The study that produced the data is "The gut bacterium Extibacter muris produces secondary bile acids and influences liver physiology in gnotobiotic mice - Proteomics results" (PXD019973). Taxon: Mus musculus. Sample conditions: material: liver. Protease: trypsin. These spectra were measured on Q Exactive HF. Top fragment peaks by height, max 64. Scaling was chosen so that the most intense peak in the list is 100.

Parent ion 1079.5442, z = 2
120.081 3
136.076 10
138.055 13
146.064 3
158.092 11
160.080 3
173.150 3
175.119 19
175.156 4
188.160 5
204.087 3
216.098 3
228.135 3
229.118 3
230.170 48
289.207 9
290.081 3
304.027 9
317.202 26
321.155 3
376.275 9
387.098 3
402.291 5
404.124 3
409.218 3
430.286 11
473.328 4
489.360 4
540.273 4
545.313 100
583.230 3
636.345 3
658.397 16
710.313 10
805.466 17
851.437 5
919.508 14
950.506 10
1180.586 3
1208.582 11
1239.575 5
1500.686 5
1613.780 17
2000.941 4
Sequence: [TMT6plex]-SLDLFNC[Carbamidomethyl]EVTNLNAYR (near certain)
Elemental formula: C91[13C]4H149N24[15N]O30S
Theoretical neutral mass: 2157.0727 Da
Precursor error: +0.5 ppm
Bonds covered: 12 of 15
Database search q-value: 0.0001
From protein: Acidic leucine-rich nuclear phosphoprotein 32 family member A (Anp32a, O35381)
Position in protein: 117-132
Species: Mus musculus
Observed mass: 2157.074 Da
Stretches of unproven order: T10-N11, L12-N13, A14-Y15
What each peak is: {"b3": 545.313, "tag ion": 230.170, "b1": 317.202, "y1": 175.119, "y13": 1613.780, "b5": 805.466, "b4": 658.397, "b6": 919.508, "b8": 1208.582, "b2": 430.286, "y1-NH3": 158.092, "y8": 950.506, "imm Y": 136.076, "a1": 289.207, "y12": 1500.686, "y10": 1239.575, "y7": 851.437, "a2": 402.291, "y9^2": 540.273, "y2-NH3": 321.155, "a8": 1180.586, "y3": 409.218, "NL internal": 228.135, "imm F": 120.081, "C[Carbamidomethyl]E internal": 290.081, "NC[Carbamidomethyl]E internal": 404.124, "TN internal": 216.098, "y5": 636.345, "LD internal": 229.118}